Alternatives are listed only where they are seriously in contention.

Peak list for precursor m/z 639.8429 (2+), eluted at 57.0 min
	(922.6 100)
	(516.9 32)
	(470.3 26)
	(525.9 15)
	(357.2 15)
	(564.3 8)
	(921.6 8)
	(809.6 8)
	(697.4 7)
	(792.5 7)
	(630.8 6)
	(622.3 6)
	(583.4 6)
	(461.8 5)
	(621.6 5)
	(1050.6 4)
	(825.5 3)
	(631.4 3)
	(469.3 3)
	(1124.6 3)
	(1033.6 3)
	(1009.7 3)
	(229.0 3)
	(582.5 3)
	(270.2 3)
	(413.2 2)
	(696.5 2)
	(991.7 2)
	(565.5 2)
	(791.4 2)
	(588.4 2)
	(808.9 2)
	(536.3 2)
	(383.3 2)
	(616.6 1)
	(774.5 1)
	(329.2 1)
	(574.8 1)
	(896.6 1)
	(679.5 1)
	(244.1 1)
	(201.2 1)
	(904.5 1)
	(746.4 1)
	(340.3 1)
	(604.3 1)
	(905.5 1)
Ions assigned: a2 at 201.2, b2 at 229.0, y2 at 270.2, a3 at 329.2, b3 at 357.2, y7^2 at 413.2, y8^2 at 461.8, y4 at 470.3, y9-H2O^2 at 516.9, y9^2 at 525.9, b5-H2O at 564.3, b5 at 582.5, y5 at 583.4, prec-H2O^2 at 630.8, b6 at 696.5, y6 at 697.4, b7-H2O at 791.4, b7-NH3 at 792.5, b7 at 809.6, y7 at 825.5, y8 at 922.6, b9-H2O at 991.7, b9 at 1009.7, y9-NH3 at 1033.6, y9 at 1050.6, b10 at 1124.6
Proposed sequence: LDQPQNISIDK(+8.01), 99%
Formula: C48[13C]6H91N13[15N]2O20; Monoisotopic mass: 1277.6707 Da; Precursor error: +0.4 ppm; Bond coverage: 8 of 10; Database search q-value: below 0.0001; Neutral mass: 1277.671 Da; Order not fixed by the main ion series: L1-D2, S8-I9

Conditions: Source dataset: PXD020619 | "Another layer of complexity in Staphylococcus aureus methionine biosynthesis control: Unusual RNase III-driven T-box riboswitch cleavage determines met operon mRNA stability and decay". Sample organism: Staphylococcus aureus subsp. aureus str. Newman. Cleavage enzyme: trypsin. Fragmented by CID. Expect fragment mass errors of up to 0.5 m/z.